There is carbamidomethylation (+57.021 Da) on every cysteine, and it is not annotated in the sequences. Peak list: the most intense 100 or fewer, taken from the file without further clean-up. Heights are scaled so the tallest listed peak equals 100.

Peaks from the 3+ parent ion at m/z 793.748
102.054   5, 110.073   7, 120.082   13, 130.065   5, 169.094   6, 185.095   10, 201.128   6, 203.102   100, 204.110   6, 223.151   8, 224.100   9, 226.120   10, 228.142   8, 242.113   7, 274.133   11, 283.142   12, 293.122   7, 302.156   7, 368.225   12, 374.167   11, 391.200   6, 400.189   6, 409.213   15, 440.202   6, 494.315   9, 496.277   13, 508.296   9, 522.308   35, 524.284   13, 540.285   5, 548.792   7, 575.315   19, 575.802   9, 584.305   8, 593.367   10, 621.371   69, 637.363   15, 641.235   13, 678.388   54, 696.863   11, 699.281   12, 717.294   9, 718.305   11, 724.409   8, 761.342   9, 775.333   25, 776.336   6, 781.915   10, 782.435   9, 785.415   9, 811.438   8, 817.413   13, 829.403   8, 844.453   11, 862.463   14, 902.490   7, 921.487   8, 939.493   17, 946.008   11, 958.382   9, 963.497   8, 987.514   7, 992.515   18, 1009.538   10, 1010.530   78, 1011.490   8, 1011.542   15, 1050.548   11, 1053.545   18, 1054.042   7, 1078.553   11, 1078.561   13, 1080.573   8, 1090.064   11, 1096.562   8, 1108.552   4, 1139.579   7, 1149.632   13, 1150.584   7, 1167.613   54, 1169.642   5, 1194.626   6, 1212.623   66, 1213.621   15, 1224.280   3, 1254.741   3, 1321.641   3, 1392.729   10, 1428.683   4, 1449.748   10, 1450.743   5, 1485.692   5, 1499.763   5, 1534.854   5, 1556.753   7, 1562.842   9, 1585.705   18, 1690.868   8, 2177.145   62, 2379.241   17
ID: HISALVGPSFSAPGAGIQISSGAAPS
Probability correct: 0.99
Modifications: none
Calculated monoisotopic mass: 2378.2230 Da
Fragment annotation: 110.073 Imm-H | 120.082 Imm-F | 185.095 y2-H2O | 203.102 y2 | 223.151 a2 | 224.100 int(GPS-H2O) | 226.120 int(APG) | 242.113 int(GPS) | 283.142 int(PGAG) | 409.213 b4 | 496.277 b10-H2O²⁺ | 522.308 b5 | 524.284 int(PGAGIQ) | 548.792 b11²⁺ | 575.315 b12-H2O²⁺ | 584.305 b12²⁺ | 621.371 b6 | 678.388 b7 | 696.863 b15²⁺ | 781.915 b17²⁺ | 817.413 y9 | 844.453 b9-H2O | 862.463 b9 | 902.490 b19²⁺ | 946.008 b20²⁺ | 987.514 y11 | 1009.538 b10 | 1053.545 b23²⁺ | 1054.042 b23²⁺+i | 1078.561 b11-H2O | 1080.573 b24-NH3²⁺ | 1096.562 b11 | 1167.613 b12 | 1194.626 y14-H2O | 1212.623 y14 | 1213.621 y14+i | 1392.729 b15 | 1449.748 b16 | 1450.743 b16+i | 1499.763 y17-H2O | 1562.842 b17 | 1690.868 b18 | 2177.145 b24

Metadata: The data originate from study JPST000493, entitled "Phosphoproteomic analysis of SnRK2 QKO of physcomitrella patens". Experimental condition: organism: Physcomitrella patens. Digestion: trypsin. Acquisition instrument: TripleTOF 5600.